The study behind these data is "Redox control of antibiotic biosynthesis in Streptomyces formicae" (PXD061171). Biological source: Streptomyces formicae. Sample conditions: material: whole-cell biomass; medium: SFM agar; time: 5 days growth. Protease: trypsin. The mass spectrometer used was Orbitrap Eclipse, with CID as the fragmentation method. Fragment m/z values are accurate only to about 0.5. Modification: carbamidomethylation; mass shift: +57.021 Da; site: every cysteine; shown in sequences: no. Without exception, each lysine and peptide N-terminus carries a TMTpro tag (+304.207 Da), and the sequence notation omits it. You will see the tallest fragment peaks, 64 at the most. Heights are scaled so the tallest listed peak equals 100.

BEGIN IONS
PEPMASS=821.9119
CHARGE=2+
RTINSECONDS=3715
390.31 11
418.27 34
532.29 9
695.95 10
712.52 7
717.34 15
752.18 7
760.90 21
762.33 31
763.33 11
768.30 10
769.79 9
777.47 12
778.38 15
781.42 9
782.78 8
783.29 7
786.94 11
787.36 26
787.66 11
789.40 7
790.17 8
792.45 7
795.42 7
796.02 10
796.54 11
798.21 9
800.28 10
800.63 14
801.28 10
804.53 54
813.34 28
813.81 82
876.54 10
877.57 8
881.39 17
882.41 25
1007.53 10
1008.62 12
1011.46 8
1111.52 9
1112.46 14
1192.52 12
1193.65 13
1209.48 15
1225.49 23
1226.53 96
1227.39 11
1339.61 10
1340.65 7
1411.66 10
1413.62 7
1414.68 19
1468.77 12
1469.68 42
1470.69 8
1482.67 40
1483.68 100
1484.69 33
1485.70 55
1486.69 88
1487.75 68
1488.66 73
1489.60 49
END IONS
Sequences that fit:
1) INTENMGQFER	0.90
Elemental formula: C63[13C]7H112N18[15N]2O23S; Precursor error: -0.8 ppm; Share of listed intensity explained: 20%; Bonds covered: 8 of 10; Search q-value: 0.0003; Measured neutral mass: 1641.809 Da
Peak annotations: a1 = 390.31, b1 = 418.27, b2 = 532.29, b4 = 762.33, b4 M+1 = 763.33, parent-NH3²⁺ = 813.81, b5 = 876.54, y7 = 881.39, b6 = 1007.53, y9 = 1111.52, b8 = 1192.52, y10 = 1225.49, b9 = 1339.61, b9 M+1 = 1340.65, b10 = 1468.77